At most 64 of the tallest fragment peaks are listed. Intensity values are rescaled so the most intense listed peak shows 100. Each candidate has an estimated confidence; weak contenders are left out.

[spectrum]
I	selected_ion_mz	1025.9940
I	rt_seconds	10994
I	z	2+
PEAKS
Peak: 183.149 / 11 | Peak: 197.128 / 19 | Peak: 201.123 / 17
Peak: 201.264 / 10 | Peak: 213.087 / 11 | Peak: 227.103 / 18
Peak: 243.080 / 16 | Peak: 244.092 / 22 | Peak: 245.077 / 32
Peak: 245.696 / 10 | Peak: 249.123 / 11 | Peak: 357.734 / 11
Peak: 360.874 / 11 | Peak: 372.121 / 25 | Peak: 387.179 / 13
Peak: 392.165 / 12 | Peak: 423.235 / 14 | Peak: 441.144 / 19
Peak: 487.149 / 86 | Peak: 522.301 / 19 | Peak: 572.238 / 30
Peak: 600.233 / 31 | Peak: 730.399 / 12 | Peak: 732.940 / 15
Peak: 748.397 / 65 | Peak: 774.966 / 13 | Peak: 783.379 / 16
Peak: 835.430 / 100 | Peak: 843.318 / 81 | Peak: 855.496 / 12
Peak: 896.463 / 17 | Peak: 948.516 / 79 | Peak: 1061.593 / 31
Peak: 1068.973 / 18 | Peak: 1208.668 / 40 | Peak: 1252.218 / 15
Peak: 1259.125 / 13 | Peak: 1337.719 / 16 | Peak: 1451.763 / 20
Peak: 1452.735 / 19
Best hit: [Gln->pyro-Glu]-QMEDINEFILSPEVTFR [high]
Modifications: cyclisation to pyroglutamate on the N-terminus
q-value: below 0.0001
Source protein: arsenite-transporting ATPase (CT0348, Q8KFH8)
Protein positions: 207-223
Precursor neutral mass: 2049.973 Da
Stretches of unproven order: Q1-M2, P12-E13, T15-R17
Annotated peaks:
201.123  int LS
227.103  int PE
243.080  b2
244.092  int NE
245.077  int ED
249.123  int TF
372.121  b3
423.235  y3
487.149  b4
522.301  y4
572.238  a5
600.233  b5
748.397  y6
835.430  y7
843.318  b7
948.516  y8
1061.593  y9
1208.668  y10
1337.719  y11
1451.763  y12

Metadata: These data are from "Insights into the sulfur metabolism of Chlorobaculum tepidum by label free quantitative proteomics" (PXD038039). Sample from Chlorobaculum tepidum TLS. The sample: material: whole cell lysate; time: 20 hours post incubation. The protein sample was treated with trypsin for digestion. Note that fragmentation was by HCD.